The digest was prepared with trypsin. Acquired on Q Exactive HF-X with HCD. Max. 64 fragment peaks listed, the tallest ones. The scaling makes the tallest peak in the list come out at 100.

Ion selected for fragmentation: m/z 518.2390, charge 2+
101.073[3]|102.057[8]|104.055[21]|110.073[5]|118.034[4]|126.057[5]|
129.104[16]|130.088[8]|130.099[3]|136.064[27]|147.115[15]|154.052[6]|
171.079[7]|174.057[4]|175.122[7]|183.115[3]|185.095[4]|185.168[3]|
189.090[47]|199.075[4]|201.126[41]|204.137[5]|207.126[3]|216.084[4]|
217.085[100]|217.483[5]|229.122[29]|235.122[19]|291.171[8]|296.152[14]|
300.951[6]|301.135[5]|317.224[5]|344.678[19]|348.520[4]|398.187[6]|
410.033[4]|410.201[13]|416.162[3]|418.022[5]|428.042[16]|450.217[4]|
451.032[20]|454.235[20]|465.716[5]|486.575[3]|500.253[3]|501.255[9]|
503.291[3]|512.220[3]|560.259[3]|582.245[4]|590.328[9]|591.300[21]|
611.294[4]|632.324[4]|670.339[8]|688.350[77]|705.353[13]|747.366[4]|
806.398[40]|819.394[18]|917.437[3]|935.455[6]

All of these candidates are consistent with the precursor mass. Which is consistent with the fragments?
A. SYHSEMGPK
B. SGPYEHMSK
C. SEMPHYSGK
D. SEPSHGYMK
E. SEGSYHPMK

Answer: C
Matched b and y fragment ions: 1 for A, 1 for B, 12 for C, 4 for D and 4 for E.

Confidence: 99%
Ions assigned:
mz,ion
147.115,y1
204.137,y2
291.171,y3
454.235,y4
591.300,y5
296.152,y5(2+)
688.350,y6
344.678,y6(2+)
819.394,y7
410.201,y7(2+)
217.085,b2
582.245,b5
129.104,y1-18
130.088,y1-17
670.339,y6-18
465.716,y8-18(2+)
199.075,b2-18
189.090,a2
207.126,PH-28 internal
235.122,PH internal
301.135,HY internal
398.187,PHY internal
102.057,imm E
104.055,imm M
110.073,imm H